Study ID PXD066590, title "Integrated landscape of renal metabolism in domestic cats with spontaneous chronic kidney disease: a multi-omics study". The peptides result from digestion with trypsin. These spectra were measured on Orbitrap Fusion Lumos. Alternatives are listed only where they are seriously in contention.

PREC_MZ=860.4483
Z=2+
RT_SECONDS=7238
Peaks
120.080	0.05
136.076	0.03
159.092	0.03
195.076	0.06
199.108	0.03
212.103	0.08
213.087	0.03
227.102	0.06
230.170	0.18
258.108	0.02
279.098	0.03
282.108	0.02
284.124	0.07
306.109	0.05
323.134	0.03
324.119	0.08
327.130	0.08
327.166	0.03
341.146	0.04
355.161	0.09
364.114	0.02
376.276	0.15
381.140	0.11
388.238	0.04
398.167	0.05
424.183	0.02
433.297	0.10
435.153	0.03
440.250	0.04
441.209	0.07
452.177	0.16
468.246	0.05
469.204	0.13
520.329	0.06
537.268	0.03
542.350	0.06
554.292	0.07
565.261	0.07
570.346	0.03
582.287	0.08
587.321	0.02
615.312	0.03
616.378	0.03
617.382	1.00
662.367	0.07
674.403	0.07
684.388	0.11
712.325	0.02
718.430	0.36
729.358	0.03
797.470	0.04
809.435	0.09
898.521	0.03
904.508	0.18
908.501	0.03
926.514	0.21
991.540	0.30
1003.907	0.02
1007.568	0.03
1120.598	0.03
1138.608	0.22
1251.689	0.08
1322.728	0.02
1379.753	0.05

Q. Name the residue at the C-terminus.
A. Residue: lysine (K).

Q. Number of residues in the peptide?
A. Its length is 14 residues.

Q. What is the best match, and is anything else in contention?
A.
1. NPEGALFSWTPSGK(+229.16) - 99%

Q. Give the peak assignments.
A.
- 120.080: imm(F)
- 159.092: imm(W)
- 195.076: b2-NH3
- 199.108: internal-TP
- 212.103: b2
- 227.102: internal-PE
- 230.170: whole tag
- 258.108: internal-EGA
- 284.124: internal-PEG
- 323.134: b3-H2O
- 324.119: b3-NH3
- 341.146: b3
- 355.161: internal-PEGA
- 376.276: y1
- 381.140: b4-NH3
- 398.167: b4
- 433.297: y2
- 441.209: a5
- 452.177: b5-NH3
- 468.246: internal-PEGAL
- 469.204: b5
- 520.329: y3
- 554.292: a6
- 565.261: b6-NH3
- 582.287: b6
- 615.312: internal-PEGALF
- 617.382: y4
- 712.325: b7-NH3
- 718.430: y5
- 729.358: b7
- 904.508: y6
- 991.540: y7
- 1120.598: y8-H2O
- 1138.608: y8
- 1251.689: y9
- 1322.728: y10
- 1379.753: y11

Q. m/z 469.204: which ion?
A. For m/z 469.204, the assignment is b5: the first 5 residues (NPEGA), charge 1+.

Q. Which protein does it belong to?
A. IgA constant region (A0A291NGR8), residues 185 to 198; number of other genes with the same peptide: 10.

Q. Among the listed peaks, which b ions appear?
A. b2, b3, b4, b5, b6 and b7.

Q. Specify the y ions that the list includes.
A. y1, y2, y3, y4, y5, y6, y7, y8, y9, y10 and y11.